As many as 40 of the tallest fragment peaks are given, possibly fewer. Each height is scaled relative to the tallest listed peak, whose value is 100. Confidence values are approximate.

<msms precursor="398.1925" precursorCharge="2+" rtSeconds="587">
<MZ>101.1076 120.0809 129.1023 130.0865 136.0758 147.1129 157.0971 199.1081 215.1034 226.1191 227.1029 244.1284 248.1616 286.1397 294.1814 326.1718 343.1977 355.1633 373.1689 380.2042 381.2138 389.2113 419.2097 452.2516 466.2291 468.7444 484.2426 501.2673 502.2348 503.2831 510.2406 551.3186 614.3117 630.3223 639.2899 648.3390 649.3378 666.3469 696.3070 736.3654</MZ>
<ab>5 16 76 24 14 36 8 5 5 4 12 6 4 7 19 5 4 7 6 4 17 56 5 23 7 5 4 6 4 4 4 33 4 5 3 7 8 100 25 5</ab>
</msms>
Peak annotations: 147.1129 (y1); 248.1616 (y2); 510.2406 (y4); 639.2899 (y5); 696.3070 (y6); 157.0971 (b2); 286.1397 (b3); 130.0865 (y1-NH3); 129.1023 (a2); 101.1076 (imm(K))
Hits:
  VGEMMTK: 99%
PTMs: none
Elemental formula: C32H58N8O11S2
Error: +4.8 ppm
Intensity explained: 32%
Cleavages seen: 5 of 6
Protein match: aldehyde dehydrogenase (NAD(+)) (Celly_1128, F0RFK8)
Residues: 230-236
Species: Cellulophaga lytica
Neutral mass: 794.370 Da
Looks chimeric with: KDVASFK/2 at m/z 397.72, with 244.1284 (b2); 294.1814 (y2); 343.1977 (b3); 381.2138 (y3); 452.2516 (y4); 501.2673 (b5); 551.3186 (y5); 648.3390 (b6); 666.3469 (y6)

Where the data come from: Species listed for the study: Cellulophaga lytica and Pseudosulfitobacter pseudonitzschiae. The sample: material: cells from agar colonies; medium: RMAR agar (1.2% agar). enzyme=trypsin. The instrument in this experiment was Orbitrap Exploris 480; ions were fragmented by HCD.